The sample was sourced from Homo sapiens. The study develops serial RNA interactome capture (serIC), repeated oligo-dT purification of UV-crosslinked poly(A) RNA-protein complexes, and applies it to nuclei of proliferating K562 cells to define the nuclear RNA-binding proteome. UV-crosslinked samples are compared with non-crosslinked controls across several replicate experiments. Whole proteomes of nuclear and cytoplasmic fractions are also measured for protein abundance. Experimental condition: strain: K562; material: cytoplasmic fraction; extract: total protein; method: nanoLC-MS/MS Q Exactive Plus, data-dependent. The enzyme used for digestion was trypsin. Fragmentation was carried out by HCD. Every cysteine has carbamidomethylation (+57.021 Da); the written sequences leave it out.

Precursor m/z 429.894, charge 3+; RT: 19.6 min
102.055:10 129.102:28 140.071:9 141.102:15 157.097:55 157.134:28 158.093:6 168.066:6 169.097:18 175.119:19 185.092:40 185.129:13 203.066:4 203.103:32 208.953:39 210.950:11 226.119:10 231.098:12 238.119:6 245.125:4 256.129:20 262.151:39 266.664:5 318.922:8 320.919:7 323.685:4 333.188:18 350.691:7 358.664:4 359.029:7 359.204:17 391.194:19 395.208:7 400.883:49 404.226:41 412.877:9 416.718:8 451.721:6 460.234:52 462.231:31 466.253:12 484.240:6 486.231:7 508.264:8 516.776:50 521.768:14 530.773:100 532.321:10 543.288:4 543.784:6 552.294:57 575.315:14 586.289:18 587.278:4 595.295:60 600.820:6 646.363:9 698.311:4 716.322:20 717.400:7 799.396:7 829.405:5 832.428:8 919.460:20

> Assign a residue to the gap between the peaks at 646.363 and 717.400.
For a gap of 71.037, the match is alanine (A), with residue mass 71.037.

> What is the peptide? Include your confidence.
SPALSDANKASAR
Probability: 98%

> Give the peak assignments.
552.294: y11 2+
157.097: a2
460.234: y9 2+
516.776: y10 2+
400.883: y12 3+
404.226: y4
185.092: b2
157.134: internal AL-CO
256.129: b3
919.460: y9
175.119: y1
333.188: y3
169.097: internal PA
359.204: y7 2+
141.102: internal PA-CO
185.129: internal AL
532.321: y5
646.363: y6
832.428: y8
508.264: y10-NH3 2+
416.718: y8 2+
717.400: y7
350.691: y7-NH3 2+
600.820: y12 2+
543.784: y11-NH3 2+
451.721: y9-NH3 2+
238.119: b3-H2O
158.093: y1-NH3
484.240: internal PALSD
266.664: y5 2+
203.066: internal SD
323.685: y6 2+
543.288: y11-H2O 2+